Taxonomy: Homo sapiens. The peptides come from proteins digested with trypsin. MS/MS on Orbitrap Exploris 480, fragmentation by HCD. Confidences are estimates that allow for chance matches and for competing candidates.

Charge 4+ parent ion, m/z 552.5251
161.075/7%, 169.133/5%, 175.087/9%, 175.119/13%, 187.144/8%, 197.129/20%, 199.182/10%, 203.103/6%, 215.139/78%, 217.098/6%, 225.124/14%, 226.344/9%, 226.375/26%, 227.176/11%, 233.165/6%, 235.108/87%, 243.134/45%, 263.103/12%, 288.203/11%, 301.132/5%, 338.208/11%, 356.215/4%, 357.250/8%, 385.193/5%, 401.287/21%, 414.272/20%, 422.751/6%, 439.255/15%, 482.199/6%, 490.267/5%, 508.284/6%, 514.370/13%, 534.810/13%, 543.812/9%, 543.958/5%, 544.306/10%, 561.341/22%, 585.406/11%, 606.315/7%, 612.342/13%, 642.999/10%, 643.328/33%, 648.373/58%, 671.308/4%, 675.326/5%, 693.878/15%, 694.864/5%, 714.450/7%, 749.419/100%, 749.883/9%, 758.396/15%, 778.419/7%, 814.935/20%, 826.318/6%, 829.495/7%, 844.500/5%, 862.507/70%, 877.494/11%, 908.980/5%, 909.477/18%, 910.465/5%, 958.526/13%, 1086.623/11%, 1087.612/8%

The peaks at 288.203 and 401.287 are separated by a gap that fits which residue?
Observed 113.084, residue mass 113.084, matched to leucine or isoleucine (L/I).

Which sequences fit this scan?
DFQGMLEYHKEDEALLIR (confidence 99%)

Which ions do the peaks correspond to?
175.12 = y(1) | 235.11 = a(2) | 263.10 = b(2) | 288.20 = y(2) | 401.29 = y(3) | 514.37 = y(4) | 534.81 = y(9)-18^2 | 543.81 = y(9)^2 | 585.41 = y(5) | 606.32 = y(15)^3 | 612.34 = y(10)^2 | 693.88 = y(11)^2 | 714.45 = y(6) | 749.88 = y(12)-17^2 | 758.40 = y(12)^2 | 814.94 = y(13)^2 | 958.53 = y(8) | 1086.62 = y(9)
Looks chimeric with: ELLTSFGPLK [z=2] - 243.13 = b(2) | 356.22 = b(3) | 357.25 = y(3) | 414.27 = y(4) | 561.34 = y(5) | 648.37 = y(6) | 749.42 = y(7) | 862.51 = y(8)